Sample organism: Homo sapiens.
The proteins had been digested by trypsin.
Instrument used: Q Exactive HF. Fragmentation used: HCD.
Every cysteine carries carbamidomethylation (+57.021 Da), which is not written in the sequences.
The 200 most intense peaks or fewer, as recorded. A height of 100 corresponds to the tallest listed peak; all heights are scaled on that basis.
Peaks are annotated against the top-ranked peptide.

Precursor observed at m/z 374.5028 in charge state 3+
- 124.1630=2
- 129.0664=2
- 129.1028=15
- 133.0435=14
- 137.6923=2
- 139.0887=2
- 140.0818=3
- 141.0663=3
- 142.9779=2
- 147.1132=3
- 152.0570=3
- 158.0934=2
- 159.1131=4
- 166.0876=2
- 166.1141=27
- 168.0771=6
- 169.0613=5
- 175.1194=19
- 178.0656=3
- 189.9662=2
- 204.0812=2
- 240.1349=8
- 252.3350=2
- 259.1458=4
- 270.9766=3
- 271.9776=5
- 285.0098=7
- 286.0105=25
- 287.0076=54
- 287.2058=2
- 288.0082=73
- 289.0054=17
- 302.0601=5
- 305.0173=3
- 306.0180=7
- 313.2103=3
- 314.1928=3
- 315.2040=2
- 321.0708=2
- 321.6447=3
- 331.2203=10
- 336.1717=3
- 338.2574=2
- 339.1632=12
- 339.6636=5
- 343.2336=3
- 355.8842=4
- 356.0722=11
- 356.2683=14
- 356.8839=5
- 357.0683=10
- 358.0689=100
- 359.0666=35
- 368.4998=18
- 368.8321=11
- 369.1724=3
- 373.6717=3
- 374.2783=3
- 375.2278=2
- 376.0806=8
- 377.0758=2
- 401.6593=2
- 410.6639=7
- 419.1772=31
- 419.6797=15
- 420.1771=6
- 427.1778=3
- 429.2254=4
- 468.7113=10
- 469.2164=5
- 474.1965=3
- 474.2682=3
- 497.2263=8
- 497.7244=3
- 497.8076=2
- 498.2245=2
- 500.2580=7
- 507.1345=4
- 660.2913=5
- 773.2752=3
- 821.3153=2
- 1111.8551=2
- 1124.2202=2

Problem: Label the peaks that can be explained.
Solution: y6²⁺ at 419.1772, y2²⁺ at 166.1141, y1 at 175.1194, precursor-H2O³⁺ at 368.4998, y6²⁺ M+1 at 419.6797, Imm-C(cam) at 133.0435, y5²⁺ at 339.1632, precursor-H2O³⁺ M+1 at 368.8321, y7²⁺ at 468.7113, y2 at 331.2203, y8²⁺ at 497.2263, y4-NH3 at 500.2580, y6-NH3²⁺ at 410.6639, y6²⁺ M+2 at 420.1771, b2-H2O at 168.0771, b2-NH3 at 169.0613, y7²⁺ M+1 at 469.2164, y5-NH3 at 660.2913, y5²⁺ M+1 at 339.6636, internal-CCAD at 507.1345, y3-NH3 at 429.2254, y4²⁺ at 259.1458, b4-H2O at 427.1778, y8²⁺ M+1 at 497.7244, b8²⁺ at 474.1965, y2-NH3 at 314.1928, b7-H2O at 773.2752, y2-H2O at 313.2103, y8²⁺ M+2 at 498.2245, a2 at 158.0934

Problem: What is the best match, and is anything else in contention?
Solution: QGVCCADRR
Match probability: 0.99